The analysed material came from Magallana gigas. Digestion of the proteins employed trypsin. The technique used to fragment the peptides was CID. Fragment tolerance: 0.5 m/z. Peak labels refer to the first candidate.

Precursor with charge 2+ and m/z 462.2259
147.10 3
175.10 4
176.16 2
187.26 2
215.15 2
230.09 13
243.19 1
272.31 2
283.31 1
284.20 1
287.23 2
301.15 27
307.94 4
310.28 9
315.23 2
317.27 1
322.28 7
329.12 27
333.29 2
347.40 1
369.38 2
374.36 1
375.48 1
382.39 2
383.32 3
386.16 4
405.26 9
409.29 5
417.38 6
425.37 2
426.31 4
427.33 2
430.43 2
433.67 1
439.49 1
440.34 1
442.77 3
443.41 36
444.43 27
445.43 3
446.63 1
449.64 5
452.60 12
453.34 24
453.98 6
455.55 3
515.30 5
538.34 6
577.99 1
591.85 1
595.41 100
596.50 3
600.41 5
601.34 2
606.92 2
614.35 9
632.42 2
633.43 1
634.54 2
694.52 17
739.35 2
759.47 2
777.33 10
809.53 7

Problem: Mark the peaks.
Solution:
147.10	y1 +K
310.28	y2 +Y
409.29	y3 +V
538.34	y4 +E
595.41	y5 +G
694.52	y6 +V
809.53	y7 +D
405.26	y7^2
230.09	b3 +GGD
329.12	b4 +V
386.16	b5 +G
515.30	b6 +E
614.35	b7 +V
777.33	b8 +Y
301.15	a4
453.34	p-H2O^2
596.50	y5 isotope

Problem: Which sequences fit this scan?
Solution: GGDVGEVYK
Certainty: confident, 99%
Not ruled out: none close

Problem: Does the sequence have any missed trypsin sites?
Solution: No site was missed.